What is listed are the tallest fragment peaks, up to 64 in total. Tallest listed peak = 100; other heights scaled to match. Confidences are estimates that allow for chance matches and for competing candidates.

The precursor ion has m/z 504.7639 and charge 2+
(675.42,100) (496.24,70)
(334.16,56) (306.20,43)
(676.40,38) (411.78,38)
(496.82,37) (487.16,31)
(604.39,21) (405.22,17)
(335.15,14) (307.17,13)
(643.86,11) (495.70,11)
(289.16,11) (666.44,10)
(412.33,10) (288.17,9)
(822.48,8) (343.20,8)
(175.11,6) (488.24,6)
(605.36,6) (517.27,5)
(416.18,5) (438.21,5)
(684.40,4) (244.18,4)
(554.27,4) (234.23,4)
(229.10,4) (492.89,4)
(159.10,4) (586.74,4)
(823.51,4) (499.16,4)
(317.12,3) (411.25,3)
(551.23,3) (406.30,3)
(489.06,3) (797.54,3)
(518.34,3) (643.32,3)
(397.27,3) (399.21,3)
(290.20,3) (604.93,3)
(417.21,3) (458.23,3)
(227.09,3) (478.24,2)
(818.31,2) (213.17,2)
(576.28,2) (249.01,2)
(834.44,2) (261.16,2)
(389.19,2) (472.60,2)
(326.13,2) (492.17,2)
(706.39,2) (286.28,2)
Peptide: WFASTQIR, confident, 99%
Theoretical neutral mass: 1007.5189 Da; Explained intensity: 62%; Bond coverage: 7 of 7; From protein: xanthine dehydrogenase (AB1Y20_010508, A0AB34ISG0)
Fragment assignments: 675.42 -> y6, 496.24 -> precursor-H2O++, 334.16 -> b2, 306.20 -> a2, 676.40 -> y6 isotope, 411.78 -> y7++, 604.39 -> y5, 405.22 -> b3, 288.17 -> y2, 822.48 -> y7, 175.11 -> y1, 517.27 -> y4, 416.18 -> y3, 823.51 -> y7 isotope, 406.30 -> b3 isotope, 399.21 -> y3-NH3, 834.44 -> b7, 492.17 -> b4

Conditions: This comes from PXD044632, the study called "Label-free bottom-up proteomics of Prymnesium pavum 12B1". The sample analysed here came from Prymnesium parvum. Sample conditions: strain: 12B1; material: lyophilized cell pellet; extract: tryptic peptides (urea/SDS lysate). Protein cleavage by trypsin. MS/MS on Orbitrap Fusion, fragmentation by CID. Low-resolution MS/MS; allow 0.5 m/z on fragment masses.